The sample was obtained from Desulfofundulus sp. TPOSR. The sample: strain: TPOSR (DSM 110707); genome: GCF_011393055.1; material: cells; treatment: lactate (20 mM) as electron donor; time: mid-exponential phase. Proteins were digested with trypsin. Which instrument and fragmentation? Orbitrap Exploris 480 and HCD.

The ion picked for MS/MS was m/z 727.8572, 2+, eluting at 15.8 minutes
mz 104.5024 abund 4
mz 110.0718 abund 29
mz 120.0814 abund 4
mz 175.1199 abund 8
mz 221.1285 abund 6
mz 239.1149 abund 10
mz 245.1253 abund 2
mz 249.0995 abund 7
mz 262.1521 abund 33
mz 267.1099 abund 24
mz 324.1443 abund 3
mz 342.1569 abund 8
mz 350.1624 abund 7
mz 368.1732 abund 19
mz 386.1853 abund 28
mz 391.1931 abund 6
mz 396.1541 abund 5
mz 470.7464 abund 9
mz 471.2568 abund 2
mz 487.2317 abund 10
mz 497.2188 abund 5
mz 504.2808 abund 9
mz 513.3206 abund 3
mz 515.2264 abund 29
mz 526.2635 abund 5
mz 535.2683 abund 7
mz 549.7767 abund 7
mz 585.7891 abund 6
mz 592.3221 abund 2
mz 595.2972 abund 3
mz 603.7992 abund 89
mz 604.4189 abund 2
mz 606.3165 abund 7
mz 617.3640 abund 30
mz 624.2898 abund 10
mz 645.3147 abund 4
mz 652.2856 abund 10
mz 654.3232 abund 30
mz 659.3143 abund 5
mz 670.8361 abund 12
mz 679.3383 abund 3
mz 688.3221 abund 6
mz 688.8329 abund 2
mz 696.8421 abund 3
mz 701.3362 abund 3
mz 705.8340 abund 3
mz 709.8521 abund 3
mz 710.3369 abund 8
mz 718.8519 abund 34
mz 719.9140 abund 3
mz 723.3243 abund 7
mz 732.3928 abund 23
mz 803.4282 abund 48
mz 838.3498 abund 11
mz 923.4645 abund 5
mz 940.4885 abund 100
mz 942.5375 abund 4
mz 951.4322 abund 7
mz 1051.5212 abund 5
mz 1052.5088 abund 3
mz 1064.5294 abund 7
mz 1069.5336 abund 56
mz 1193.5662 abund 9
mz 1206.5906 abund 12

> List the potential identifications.
FTHEHADLLESR
Confidence: 0.99

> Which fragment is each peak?
175.1199 -> y1 +R; 262.1521 -> y2 +S; 391.1931 -> y3 +E; 504.2808 -> y4 +L; 617.3640 -> y5 +L; 732.3928 -> y6 +D; 803.4282 -> y7 +A; 940.4885 -> y8 +H; 470.7464 -> y8^2; 1069.5336 -> y9 +E; 535.2683 -> y9^2; 1206.5906 -> y10 +H; 603.7992 -> y10^2; 654.3232 -> y11^2 +T; 386.1853 -> b3 +FTH; 515.2264 -> b4 +E; 652.2856 -> b5 +H; 723.3243 -> b6 +A; 838.3498 -> b7 +D; 951.4322 -> b8 +L; 1064.5294 -> b9 +L; 1193.5662 -> b10 +E; 245.1253 -> y2-NH3; 923.4645 -> y8-NH3; 1051.5212 -> y9-H2O; 1052.5088 -> y9-NH3; 526.2635 -> y9-H2O^2; 645.3147 -> y11-H2O^2; 368.1732 -> b3-H2O; 497.2188 -> b4-H2O; 221.1285 -> a2; 487.2317 -> a4; 624.2898 -> a5; 718.8519 -> prec-H2O^2; 239.1149 -> internal TH; 249.0995 -> internal HE-H2O; 267.1099 -> internal HE; 110.0718 -> immonium H; 120.0814 -> immonium F

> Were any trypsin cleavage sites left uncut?
None.